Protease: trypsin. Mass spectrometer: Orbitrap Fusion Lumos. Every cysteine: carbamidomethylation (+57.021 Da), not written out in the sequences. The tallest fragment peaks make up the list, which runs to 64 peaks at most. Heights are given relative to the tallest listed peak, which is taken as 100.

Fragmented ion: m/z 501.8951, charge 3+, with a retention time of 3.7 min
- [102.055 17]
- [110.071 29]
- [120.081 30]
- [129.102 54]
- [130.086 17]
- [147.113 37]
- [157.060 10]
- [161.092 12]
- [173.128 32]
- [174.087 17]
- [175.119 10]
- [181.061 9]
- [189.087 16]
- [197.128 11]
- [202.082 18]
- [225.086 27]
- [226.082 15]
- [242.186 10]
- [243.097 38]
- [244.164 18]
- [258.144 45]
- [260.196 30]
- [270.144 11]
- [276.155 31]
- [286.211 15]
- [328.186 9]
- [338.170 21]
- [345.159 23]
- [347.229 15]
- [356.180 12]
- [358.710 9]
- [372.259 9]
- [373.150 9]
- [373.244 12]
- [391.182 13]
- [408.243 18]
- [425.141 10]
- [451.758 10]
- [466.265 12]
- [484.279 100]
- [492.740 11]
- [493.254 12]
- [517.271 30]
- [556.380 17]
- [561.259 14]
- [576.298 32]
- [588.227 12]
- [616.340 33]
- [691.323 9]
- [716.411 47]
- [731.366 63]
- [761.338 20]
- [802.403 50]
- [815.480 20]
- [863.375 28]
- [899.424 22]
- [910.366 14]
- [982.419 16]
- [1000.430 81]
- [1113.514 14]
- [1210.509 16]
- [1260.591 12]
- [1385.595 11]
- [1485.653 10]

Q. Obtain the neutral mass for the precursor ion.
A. The expression (m/z − 1.00728) × 3 evaluates to 1502.663 Da.

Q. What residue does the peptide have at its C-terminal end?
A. K (lysine).

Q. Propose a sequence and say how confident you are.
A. ENFLHGDDGKDEK (confidence 99%)

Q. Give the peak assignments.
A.
ion	m/z
y1	147.113
y2	276.155
y3	391.182
y5	576.298
y6	691.323
y8	863.375
y9	1000.430
y11	1260.591
y1-H2O	129.102
y1-NH3	130.086
y2-H2O	258.144
y9-H2O	982.419
b2-H2O	226.082
b3-H2O	373.150
b8-H2O	910.366
b11-H2O	1210.509
a1	102.055
int(HGDD)	425.141
imm H	110.071
imm F	120.081

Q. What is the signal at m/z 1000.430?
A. m/z 1000.430 is labelled y9, which refers to the last 9 residues (HGDDGKDEK), charge 1+.

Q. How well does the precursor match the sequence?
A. Theoretical m/z 501.8952; mass error -0.2 ppm.

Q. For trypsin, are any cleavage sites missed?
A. Yes; the enzyme missed 1, after K10.

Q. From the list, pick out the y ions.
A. y1, y2, y3, y5, y6, y8, y9 and y11.